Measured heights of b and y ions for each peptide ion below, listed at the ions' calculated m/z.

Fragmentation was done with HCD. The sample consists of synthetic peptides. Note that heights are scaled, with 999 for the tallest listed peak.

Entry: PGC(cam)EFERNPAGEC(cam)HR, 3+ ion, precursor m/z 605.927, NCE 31
155.0815;80 b2, 175.1190;90 y1, 315.1122;60 b3, 413.6849;60 y7++, 438.6871;40 b7++
444.1548;50 b4, 472.2085;30 y3, 495.7085;120 b8++, 544.2349;40 b9++, 548.7569;80 y9++
579.7535;30 b10++, 613.2782;60 y10++, 658.2726;220 y5, 686.8124;230 y11++, 729.3097;70 y6
751.3337;200 y12++, 826.3624;130 y7, 831.3490;340 y13++, 859.8597;999 y14++, 940.4054;20 y8
990.4098;60 b8

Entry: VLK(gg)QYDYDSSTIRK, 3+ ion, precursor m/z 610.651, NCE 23
147.1128;10 y1, 213.1598;170 b2, 302.6925;10 y5++, 346.2085;100 y6++, 403.7220;40 y7++
416.2980;20 y3, 431.2269;20 b6++, 455.2976;140 b3, 485.2536;130 y8++, 512.7585;10 b7++
517.3456;40 y4, 542.7671;30 y9++, 570.2720;30 b8++, 583.3562;20 b4, 604.3777;60 y5
613.7880;20 b9++, 624.2988;130 y10++, 688.3281;360 y11++, 691.4097;100 y6, 746.4196;20 b5
806.4366;80 y7, 809.3970;999 y12++, 861.4465;80 b6, 865.9390;210 y13++, 969.5000;30 y8
1139.5367;30 b8, 1247.5902;10 y10

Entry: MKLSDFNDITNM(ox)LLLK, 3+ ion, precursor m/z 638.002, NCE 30
147.1128;290 y1, 187.1441;40 y3++, 260.1969;280 y2, 373.2809;120 y3, 418.7022;30 b7++
424.7491;80 y7++, 476.2157;210 b8++, 481.2912;70 y8++, 486.3650;100 y4, 583.2816;60 b10++
633.4004;150 y5, 640.3030;40 b11++, 713.8207;140 b12++, 747.4433;460 y6, 770.3627;30 b13++
836.3971;150 b7, 848.4910;999 y7, 951.4241;949 b8, 961.5751;90 y8, 1064.5081;130 b9
1076.6021;70 y9

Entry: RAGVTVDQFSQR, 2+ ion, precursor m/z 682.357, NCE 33
175.1190;272 y1, 584.3515;91 b6, 665.3365;999 y5, 699.3784;818 b7, 827.4370;182 b8
974.5054;182 b9, 980.4796;91 y8, 1061.5375;91 b10, 1189.5961;91 b11, 1207.6066;182 y11

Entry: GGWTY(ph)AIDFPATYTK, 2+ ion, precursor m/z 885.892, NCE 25
147.1128;40 y1, 248.1605;100 y2, 301.1295;170 b3, 402.1772;160 b4, 411.2238;120 y3
512.2715;110 y4, 583.3086;40 y5, 645.2068;100 b5, 680.3614;869 y6, 716.2440;250 b6
735.8312;430 y12++, 827.4298;500 y7, 828.8709;270 y13++, 829.3280;260 b7, 942.4567;999 y8
944.3550;90 b8, 1055.5408;579 y9, 1091.4233;140 b9, 1126.5779;629 y10, 1369.6075;440 y11
1470.6553;150 y12

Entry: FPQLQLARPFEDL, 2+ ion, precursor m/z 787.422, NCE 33
132.1019;100 y1, 245.1284;490 b2, 247.1288;140 y2, 373.1870;579 b3, 376.1714;50 y3
477.7796;40 b8++, 486.2711;350 b4, 523.2399;20 y4, 526.3060;40 b9++, 599.8402;50 b10++
614.3297;160 b5, 620.2926;390 y5, 664.3615;70 b11++, 665.3617;30 y11++, 713.8881;659 y12++
721.8750;120 b12++, 727.4138;80 b6, 776.3937;340 y6, 798.4509;40 b7, 847.4308;749 y7
954.5519;320 b8, 960.5149;809 y8, 1051.6047;20 b9, 1088.5735;999 y9, 1201.6576;939 y10
1327.7157;30 b11, 1329.7162;490 y11, 1426.7689;70 y12, 1442.7427;20 b12

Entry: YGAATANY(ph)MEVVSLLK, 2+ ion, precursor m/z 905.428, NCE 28
147.1128;160 y1, 221.0921;310 b2, 260.1969;230 y2, 292.1292;869 b3, 363.1663;250 b4
373.2809;120 y3, 460.3130;589 y4, 464.2140;50 b5, 535.2511;120 b6, 559.3813;300 y5
638.3063;140 y10++, 658.4498;220 y6, 673.8250;130 y11++, 724.3488;170 y12++, 759.8673;120 y13++
787.4924;230 y7, 892.3237;40 b8, 918.5328;460 y8, 1152.4067;120 b10, 1161.5625;310 y9
1251.4752;40 b11, 1275.6055;829 y10, 1346.6426;999 y11, 1447.6902;859 y12, 1518.7274;60 y13